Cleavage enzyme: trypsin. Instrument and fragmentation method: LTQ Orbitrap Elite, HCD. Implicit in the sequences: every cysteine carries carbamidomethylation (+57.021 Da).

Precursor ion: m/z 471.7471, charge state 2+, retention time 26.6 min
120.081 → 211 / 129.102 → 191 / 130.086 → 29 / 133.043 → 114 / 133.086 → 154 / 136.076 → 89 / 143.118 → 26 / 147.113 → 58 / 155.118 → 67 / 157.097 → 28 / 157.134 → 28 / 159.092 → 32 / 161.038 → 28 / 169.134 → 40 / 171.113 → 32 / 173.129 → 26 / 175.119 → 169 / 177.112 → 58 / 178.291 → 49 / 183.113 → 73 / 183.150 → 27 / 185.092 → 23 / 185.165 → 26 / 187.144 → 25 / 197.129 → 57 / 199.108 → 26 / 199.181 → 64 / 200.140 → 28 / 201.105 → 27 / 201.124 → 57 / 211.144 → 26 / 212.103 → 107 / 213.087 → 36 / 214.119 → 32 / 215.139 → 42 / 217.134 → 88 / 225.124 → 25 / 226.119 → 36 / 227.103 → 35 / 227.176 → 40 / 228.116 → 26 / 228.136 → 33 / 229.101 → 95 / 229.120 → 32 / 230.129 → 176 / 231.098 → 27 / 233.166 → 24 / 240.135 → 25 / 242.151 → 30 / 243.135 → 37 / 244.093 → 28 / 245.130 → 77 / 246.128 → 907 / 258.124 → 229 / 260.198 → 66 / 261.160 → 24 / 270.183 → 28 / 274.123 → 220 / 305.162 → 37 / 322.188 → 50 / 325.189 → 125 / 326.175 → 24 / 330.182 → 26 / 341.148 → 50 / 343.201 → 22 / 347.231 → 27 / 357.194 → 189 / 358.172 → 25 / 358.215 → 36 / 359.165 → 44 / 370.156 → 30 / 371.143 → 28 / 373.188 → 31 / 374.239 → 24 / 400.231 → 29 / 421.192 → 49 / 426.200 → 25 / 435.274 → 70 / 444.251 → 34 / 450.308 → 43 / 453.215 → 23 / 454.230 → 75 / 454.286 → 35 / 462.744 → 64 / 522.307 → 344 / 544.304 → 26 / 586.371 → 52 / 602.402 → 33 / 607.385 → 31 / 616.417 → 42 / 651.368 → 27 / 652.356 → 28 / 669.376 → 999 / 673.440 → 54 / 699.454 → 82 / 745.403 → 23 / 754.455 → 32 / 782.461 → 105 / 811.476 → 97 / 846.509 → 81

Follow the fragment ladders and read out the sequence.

The precursor ion (m/z 471.7471, charge 2+) has a neutral mass of 941.480 Da.

With water plus a proton (19.018) as the starting point, the y ladder from the C-terminus reads:
y1 175.119: +156.101 = R
y2 322.188: +147.069 = F
y3 435.274: +113.086 = L/I
y4 522.307: +87.033 = S
y5 669.376: +147.069 = F
y6 782.461: +113.085 = L/I
MH+ - last y ion: 160.03 = C(+57.02)

b series, read from the N-terminus, starting from a proton (1.007):
b2 274.123: +273.116 = maybe C(+57.02) + L/I, or S + W; order not shown
b3 421.192: +147.069 = F

Match = CLFSLFR, mass (calc.) = 941.479 Da. Caveat: nothing in these steps tells L from I.

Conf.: high
Peaks accounted for: 175.119 [y1+ +R]; 322.188 [y2+ +F]; 435.274 [y3+ +L]; 522.307 [y4+ +S]; 669.376 [y5+ +F]; 782.461 [y6+ +L]; 274.123 [b2+ +CL]; 421.192 [b3+ +F]; 305.162 [y2-NH3+]; 651.368 [y5-H2O+]; 652.356 [y5-NH3+]; 133.043 [a1+]; 246.128 [a2+]; 462.744 [precursor-H2O++]; 173.129 [internal-SL-CO]; 183.113 [internal-SL-H2O]; 201.124 [internal-SL]; 233.166 [internal-LF-CO]; 261.160 [internal-LF]; 120.081 [F immonium]